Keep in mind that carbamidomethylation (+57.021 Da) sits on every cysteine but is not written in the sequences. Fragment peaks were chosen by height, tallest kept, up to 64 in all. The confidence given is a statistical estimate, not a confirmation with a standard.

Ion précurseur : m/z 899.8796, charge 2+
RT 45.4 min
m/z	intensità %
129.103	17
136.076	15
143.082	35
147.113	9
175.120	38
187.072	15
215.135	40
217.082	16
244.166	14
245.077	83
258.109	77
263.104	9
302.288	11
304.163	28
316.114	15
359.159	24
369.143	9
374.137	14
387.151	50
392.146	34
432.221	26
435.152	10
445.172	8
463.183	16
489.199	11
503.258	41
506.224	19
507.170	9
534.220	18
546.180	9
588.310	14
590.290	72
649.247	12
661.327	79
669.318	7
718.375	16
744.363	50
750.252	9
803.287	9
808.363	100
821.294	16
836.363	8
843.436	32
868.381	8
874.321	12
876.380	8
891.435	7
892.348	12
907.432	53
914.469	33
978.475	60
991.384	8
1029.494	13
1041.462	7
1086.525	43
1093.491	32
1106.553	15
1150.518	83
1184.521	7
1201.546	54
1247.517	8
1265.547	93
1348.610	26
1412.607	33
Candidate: AADEFDGDAVM[+15.9949]ASAQER
Certainty: confident
Chemical formula: C72H111N21O31S; Calculated monoisotopic mass: 1797.7476 Da; Protein's organism: Ectocarpus siliculosus
Peak annotations:
| m/z | ion |
|---|---|
| 143.08 | b2 |
| 175.12 | y1 |
| 187.07 | internal AD |
| 217.08 | internal DE-CO |
| 245.08 | internal DE |
| 258.11 | b3 |
| 263.10 | internal FD |
| 304.16 | y2 |
| 316.11 | internal ADE |
| 359.16 | a4 |
| 369.14 | b4-H2O |
| 374.14 | internal DEF-H2O |
| 387.15 | b4 |
| 392.15 | internal DEF |
| 432.22 | y3 |
| 435.15 | internal FDGD |
| 463.18 | internal ADEF |
| 503.26 | y4 |
| 506.22 | a5 |
| 507.17 | internal DEFD |
| 534.22 | b5 |
| 590.29 | y5 |
| 649.25 | b6 |
| 661.33 | y6 |
| 744.36 | y7-CH4SO |
| 803.29 | b8-H2O |
| 808.36 | y7 |
| 821.29 | b8 |
| 843.44 | y8-CH4SO |
| 874.32 | b9-H2O |
| 907.43 | y8 |
| 914.47 | y9-CH4SO |
| 978.48 | y9 |
| 1029.49 | y10-CH4SO |
| 1086.53 | y11-CH4SO |
| 1093.49 | y10 |
| 1150.52 | y11 |
| 1201.55 | y12-CH4SO |
| 1265.55 | y12 |
| 1348.61 | y13-CH4SO |
| 1412.61 | y13 |

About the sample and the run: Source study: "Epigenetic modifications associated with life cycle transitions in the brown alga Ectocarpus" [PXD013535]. The material is from Ectocarpus siliculosus. The sample: strain: Ec32; material: histones from isolated nuclei; extract: acid-extracted histones, SDS-PAGE gel band, protease digest. For digestion, trypsin was used. Which instrument and fragmentation? Q Exactive HF-X and HCD.